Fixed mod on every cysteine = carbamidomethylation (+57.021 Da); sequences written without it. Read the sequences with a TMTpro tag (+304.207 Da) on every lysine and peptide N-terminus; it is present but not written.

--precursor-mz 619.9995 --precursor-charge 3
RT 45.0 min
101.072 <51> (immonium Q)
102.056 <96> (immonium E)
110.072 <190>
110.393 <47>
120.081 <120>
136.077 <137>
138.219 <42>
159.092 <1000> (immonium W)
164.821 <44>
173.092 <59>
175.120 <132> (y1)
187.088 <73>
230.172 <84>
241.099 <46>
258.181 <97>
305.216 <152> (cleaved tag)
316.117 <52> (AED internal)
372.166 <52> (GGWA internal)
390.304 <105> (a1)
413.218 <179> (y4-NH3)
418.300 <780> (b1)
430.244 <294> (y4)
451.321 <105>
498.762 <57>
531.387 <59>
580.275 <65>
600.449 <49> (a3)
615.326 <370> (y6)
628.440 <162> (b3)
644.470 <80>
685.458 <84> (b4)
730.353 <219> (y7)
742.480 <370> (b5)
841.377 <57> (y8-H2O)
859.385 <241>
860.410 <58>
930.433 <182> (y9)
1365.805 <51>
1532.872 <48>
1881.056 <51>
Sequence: LPLGGWAEDGQPASR [0.99]
Modifications: only the fixed ones | Elemental formula: C76[13C]7H129N21[15N]2O25 | Precursor mass error: +3.3 ppm | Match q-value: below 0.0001 | From protein: Autophagy-related protein 9A (Atg9a, Q68FE2) | Location: 804-818 | Taxon: Mus musculus | Measured neutral mass: 1856.977 Da | Order taken from the database: P2-L3, A7-E8, G10-Q11, P12-S14

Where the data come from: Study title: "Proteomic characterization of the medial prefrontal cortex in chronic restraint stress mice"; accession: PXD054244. Sample from Mus musculus. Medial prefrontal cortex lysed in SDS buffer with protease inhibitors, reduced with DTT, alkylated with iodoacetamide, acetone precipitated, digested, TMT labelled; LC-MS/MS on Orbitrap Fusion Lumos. Digestion enzyme: trypsin. These spectra were measured on Orbitrap Fusion Lumos.